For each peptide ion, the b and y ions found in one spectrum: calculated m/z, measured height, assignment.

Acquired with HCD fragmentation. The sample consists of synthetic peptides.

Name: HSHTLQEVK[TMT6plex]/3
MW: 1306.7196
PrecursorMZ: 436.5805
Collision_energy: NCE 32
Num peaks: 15
225.098 12 b2
232.106 24 b4++
238.176 6 y2++
288.648 13 b5++
352.677 29 b6++
362.157 12 b3
376.276 100 y1
417.199 11 b7++
463.205 22 b4
475.344 63 y2
576.289 21 b5
604.387 53 y3
704.347 5 b6
732.445 21 y4
833.390 8 b7

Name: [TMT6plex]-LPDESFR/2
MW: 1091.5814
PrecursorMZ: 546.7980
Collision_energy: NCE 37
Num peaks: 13
175.119 61 y1
322.187 8 y2
343.254 92 b1
375.674 3 y6++
409.219 38 y3
440.307 2 b2
538.262 100 y4
555.334 67 b3
653.289 6 y5
684.377 29 b4
750.342 83 y6
771.409 28 b5
918.477 10 b6

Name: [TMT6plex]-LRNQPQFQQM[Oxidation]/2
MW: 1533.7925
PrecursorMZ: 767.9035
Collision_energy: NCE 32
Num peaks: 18
166.053 18 y1
294.112 12 y2
343.254 6 b1
419.758 6 b5++
422.170 3 y3
483.788 35 b6++
499.355 4 b2
557.322 32 b7++
621.351 100 b8++
685.381 93 b9++
741.457 49 b4
794.350 10 y6
838.510 4 b5
966.568 32 b6
1113.637 30 b7
1192.553 3 y9
1241.695 43 b8
1369.754 8 b9

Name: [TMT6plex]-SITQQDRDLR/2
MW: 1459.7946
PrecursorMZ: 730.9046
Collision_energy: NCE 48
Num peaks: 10
175.119 83 y1
288.203 100 y2
317.202 51 b1
403.230 17 y3
430.286 21 b2
531.334 17 b3
559.331 6 y4
587.307 6 b8++
659.393 10 b4
902.478 7 b6

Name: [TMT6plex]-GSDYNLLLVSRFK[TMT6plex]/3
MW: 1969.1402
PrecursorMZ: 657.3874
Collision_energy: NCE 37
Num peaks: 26
287.192 12 b1
340.226 5 y3++
374.224 7 b2
376.276 50 y1
383.742 9 y4++
433.276 8 y5++
489.251 100 b3
489.819 10 y6++
523.344 56 y2
546.361 9 y7++
602.903 7 y8++
659.924 9 y9++
679.445 3 y3
724.409 17 b11++
741.456 57 y10++
766.357 69 b5
766.477 7 y4
797.943 4 b12++
798.969 5 y11++
842.485 7 y12++
865.546 13 y5
879.441 44 b6
978.630 12 y6
992.525 23 b7
1091.714 7 y7
1105.609 7 b8

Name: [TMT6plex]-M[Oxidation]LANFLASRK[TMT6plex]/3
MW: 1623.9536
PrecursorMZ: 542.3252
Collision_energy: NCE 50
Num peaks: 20
266.692 15 y2++
310.208 3 y3++
345.727 5 y4++
376.276 100 y1
377.206 24 b1
402.269 7 y5++
475.803 8 y6++
490.290 20 b2
532.824 5 y7++
561.327 13 b3
568.343 20 y8++
619.409 6 y3
624.885 11 y9++
675.370 18 b4
690.446 16 y4
803.530 14 y5
822.438 2 b5
950.598 9 y6
1064.641 12 y7
1135.678 11 y8

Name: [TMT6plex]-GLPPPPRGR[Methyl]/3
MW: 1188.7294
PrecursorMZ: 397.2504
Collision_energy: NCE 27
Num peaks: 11
189.135 6 y1
250.159 3 y4++
287.192 3 b1
298.685 4 y5++
347.211 7 y6++
395.738 44 y7++
400.276 100 b2
497.328 6 b3
499.310 14 y4
596.363 15 y5
693.415 6 y6

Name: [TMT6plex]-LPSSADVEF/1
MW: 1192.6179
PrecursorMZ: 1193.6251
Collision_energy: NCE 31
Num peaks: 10
295.129 1 y2
343.254 85 b1
440.307 4 b2
527.339 12 b3
614.371 17 b4
685.408 12 b5
800.435 100 b6
851.378 28 y8
899.504 25 b7
1028.546 28 b8

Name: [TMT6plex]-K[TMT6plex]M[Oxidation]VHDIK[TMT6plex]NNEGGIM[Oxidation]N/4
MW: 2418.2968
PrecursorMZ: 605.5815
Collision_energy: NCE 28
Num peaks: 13
133.061 26 y1
280.096 32 y2
393.180 2 y3
485.799 3 b4++
519.325 5 b7+++
543.312 3 b5++
557.339 5 b8+++
595.353 10 b9+++
638.368 18 b10+++
657.375 11 b11+++
676.382 68 b12+++
714.077 100 b13+++
763.088 44 b14+++

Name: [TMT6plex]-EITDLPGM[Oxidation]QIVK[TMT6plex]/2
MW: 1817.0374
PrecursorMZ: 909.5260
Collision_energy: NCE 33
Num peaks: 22
359.213 37 b1
376.276 50 y1
472.297 24 b2
475.344 25 y2
509.302 5 y7++
573.345 12 b3
588.428 9 y3
688.371 100 b4
716.487 6 y4
801.456 53 b5
863.522 1 y5
898.508 3 b6
920.544 2 y6
955.530 2 b7
1017.596 18 y7
1102.565 1 b8
1130.681 7 y8
1230.624 2 b9
1245.707 1 y9
1343.708 2 b10
1346.755 2 y10
1442.776 1 b11

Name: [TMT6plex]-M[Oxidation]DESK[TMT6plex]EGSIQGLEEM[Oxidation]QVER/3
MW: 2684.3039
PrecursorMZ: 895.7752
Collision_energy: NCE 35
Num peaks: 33
175.119 100 y1
266.148 1 y4++
304.162 14 y2
377.206 6 b1
403.230 13 y3
492.233 10 b2
531.289 20 y4
533.286 4 b5++
597.807 10 b6++
621.275 4 b3
626.318 4 b7++
669.834 17 b8++
678.324 9 y5
726.376 14 b9++
790.406 16 b10++
807.367 7 y6
818.916 19 b11++
875.458 12 b12++
936.409 6 y7
939.980 10 b13++
989.509 4 y15++
1004.501 10 b14++
1033.025 3 y16++
1049.493 4 y8
1065.565 36 b5
1097.547 7 y17++
1106.515 13 y9
1142.048 1 b16++
1155.060 4 y18++
1191.582 17 b17++
1234.573 14 y10
1347.657 3 y11
1491.711 4 y13